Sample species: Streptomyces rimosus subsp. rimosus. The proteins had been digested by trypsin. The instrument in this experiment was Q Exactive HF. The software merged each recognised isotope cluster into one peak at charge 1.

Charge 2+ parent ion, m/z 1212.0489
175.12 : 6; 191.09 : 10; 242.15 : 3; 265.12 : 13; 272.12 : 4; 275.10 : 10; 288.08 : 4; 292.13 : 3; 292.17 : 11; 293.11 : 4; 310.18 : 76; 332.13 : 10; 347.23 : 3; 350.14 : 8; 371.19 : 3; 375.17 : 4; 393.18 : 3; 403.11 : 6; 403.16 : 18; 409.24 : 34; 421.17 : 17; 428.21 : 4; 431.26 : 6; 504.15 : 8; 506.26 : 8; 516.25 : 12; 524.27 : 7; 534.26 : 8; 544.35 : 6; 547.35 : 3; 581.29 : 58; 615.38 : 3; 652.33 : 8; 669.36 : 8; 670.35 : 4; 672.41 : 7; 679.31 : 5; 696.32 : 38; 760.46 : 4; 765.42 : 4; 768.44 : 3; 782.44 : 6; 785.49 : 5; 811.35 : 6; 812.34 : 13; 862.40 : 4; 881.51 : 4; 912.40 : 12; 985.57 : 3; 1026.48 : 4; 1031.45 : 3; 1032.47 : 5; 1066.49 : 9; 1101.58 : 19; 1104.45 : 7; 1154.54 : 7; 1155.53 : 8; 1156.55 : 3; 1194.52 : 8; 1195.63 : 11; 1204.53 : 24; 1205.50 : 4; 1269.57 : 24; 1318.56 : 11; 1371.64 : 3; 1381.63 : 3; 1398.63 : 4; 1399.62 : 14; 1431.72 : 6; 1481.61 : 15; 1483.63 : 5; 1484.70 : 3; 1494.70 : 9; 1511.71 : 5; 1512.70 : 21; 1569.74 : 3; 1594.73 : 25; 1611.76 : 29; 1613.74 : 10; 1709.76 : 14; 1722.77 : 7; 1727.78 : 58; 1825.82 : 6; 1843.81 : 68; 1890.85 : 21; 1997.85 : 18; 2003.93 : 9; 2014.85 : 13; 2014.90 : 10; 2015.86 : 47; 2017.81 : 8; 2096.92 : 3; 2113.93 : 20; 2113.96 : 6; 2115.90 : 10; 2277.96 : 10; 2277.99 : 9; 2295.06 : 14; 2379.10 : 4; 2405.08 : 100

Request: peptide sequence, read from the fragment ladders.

The uncharged mass of the precursor at m/z 1212.0489 (2+) is 2422.083 Da.

In the y series, reading runs from the C-terminus and begins at water plus a proton (19.018):
y2 310.18: +291.16 = perhaps K + Y (order unknown)
y3 409.24: +99.06 = V
y4 524.27: +115.03 = D
y5 581.29: +57.02 = G
y6 696.32: +115.03 = D
y7 811.35: +115.03 = D
y8 912.40: +101.05 = T
y 1512.70: +600.30 = an unassigned stretch
y 1611.76: +99.06 = V
What is left from the last y ion to MH+: 811.33 = an unassigned stretch

In the b series, reading runs from the N-terminus and begins at a proton (1.007):
b2 293.11: +292.10 = perhaps E + Y (order unknown)
b3 350.14: +57.03 = G
b4 421.17: +71.03 = A
b5 534.26: +113.09 = L/I
b7 812.34: +278.08 = perhaps D + Y, or M + M(+15.99) (order unknown)
b 1154.54: +342.20 = perhaps R + W (order unknown)
b 1269.57: +115.03 = D
b 1398.63: +129.06 = E
b 1511.71: +113.08 = L/I
b 1727.78: +216.07 = perhaps D + T, or E + S (order unknown)
b 2014.85: +287.07 = an unassigned stretch
b 2113.93: +99.08 = V
Taking water and the last b ion from MH+ leaves 291.15 = perhaps K + Y (order unknown)

Across the two ladders, b 1154.54 to the complement of y 1512.70: 243.14 = perhaps R + S (order unknown)

Sequence with mass gaps: {292.10}GAL{278.08}V{243.14}DELTDDGDV{291.16}. L is written for L/I.

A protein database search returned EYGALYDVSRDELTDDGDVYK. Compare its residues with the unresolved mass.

- EY: calculated 292.106, observed 292.10
- YD: calculated 278.090, observed 278.08
- SR: calculated 243.133, observed 243.14
- YK: calculated 291.158, observed 291.16
Whole peptide: calculated 2422.081 Da, measured 2422.083.

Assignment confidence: 0.99
Identified fragments: y2 310.18, b15 1727.78, y5 581.29, y6 696.32, y3 409.24, y14 1611.76, b14-18 1594.73, b11 1269.57, y13 1512.70, b19 2113.93, b18-17 1997.85, b4-18 403.16, b4 421.17, b15-18 1709.76, b18 2014.85, a2 265.12, b7 812.34, y8 912.40, b5-18 516.25, y2-18 292.17, b3-18 332.13, b2-18 275.10, b13-17 1494.70, b3 350.14, b5 534.26, y4-18 506.26, y4 524.27, b10 1154.54, y7 811.35, y19-17 2113.96, int. DDGD 403.11, b13 1511.71, b6-18 679.31, int. DDG 288.08, b12 1398.63, b2 293.11, int. GDV 272.12, int. GAL 242.15, b19-17 2096.92, a4 393.18, int. YGA 292.13